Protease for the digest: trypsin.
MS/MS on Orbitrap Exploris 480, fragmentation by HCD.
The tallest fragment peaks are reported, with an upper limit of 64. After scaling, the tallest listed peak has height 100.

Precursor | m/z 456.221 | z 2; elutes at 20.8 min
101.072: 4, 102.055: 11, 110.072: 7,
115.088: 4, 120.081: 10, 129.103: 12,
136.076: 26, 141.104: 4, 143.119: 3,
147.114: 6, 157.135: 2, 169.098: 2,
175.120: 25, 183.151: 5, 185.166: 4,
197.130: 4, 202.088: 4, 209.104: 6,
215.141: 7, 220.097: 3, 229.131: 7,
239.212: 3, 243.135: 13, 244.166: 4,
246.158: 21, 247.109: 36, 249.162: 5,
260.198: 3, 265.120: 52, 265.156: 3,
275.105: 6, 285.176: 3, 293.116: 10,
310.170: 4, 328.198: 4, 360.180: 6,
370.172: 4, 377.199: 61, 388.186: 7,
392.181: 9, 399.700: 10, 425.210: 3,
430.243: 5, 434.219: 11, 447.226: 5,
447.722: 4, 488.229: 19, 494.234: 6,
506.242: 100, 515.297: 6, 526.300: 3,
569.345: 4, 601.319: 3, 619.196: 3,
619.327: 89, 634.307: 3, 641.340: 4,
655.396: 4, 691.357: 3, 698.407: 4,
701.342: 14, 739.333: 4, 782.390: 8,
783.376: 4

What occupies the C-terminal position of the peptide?
That is arginine (R).

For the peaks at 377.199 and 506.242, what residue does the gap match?
The match is glutamate (E): gap 129.043, residue mass 129.043.

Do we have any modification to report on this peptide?
Modifications to report: none.

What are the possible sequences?
EYLEMAR
Match confidence: 0.99

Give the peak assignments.
mz,ion
506.242,y4
619.327,y5
377.199,y3
265.120,a2
136.076,Imm-Y
175.120,y1
246.158,y2
488.229,y4-H2O
243.135,LE internal
102.055,a1
293.116,b2
782.390,y6
388.186,b3-H2O
229.131,y2-NH3
215.141,LE-CO internal
275.105,b2-H2O
310.170,y5^2
601.319,y5-H2O